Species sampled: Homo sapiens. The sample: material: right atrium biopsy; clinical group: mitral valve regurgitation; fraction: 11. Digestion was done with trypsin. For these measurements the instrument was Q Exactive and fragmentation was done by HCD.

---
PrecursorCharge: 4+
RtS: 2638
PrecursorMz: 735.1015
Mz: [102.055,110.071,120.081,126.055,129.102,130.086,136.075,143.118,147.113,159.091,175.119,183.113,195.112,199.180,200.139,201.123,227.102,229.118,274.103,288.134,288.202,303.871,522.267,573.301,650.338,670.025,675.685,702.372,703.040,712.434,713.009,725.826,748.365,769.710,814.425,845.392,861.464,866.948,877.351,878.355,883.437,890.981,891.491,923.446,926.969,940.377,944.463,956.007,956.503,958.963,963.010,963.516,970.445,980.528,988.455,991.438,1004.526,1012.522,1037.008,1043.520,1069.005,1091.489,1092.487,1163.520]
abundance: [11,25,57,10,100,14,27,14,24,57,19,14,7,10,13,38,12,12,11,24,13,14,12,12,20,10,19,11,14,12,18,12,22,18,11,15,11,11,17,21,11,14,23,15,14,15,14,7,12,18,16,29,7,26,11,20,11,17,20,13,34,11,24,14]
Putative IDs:
#1 EVWSEGLGYADVENRVPC[+57.0215]KPETVM[+15.9949]R | fairly confident, 90%
Modifications: carbamidomethylation on C18 and oxidation on M24 | Chemical formula: C126H197N35O42S2 | Monoisotopic mass: 2936.3797 Da | Precursor error: -0.9 ppm | Share of listed intensity explained: 31% | Bond coverage: 8 of 24 | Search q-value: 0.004 | Order not fixed by the main ion series: E1-V2, W3-E5, G6-L7, G8-Y9, D11-K19, P20-E21, T22-M24
Fragment annotation: 175.119 (y1), 522.267 (y4), 748.365 (y6), 923.446 (y15++), 958.963 (y16++), 1069.005 (y18++), 713.009 (y18+++), 769.710 (y20+++), 229.118 (b2), 1092.487 (b10), 926.969 (y16-CH4SO++), 1037.008 (y18-CH4SO++), 102.055 (a1), 201.123 (a2), 274.103 (SEG internal), 136.075 (immonium Y), 159.091 (immonium W)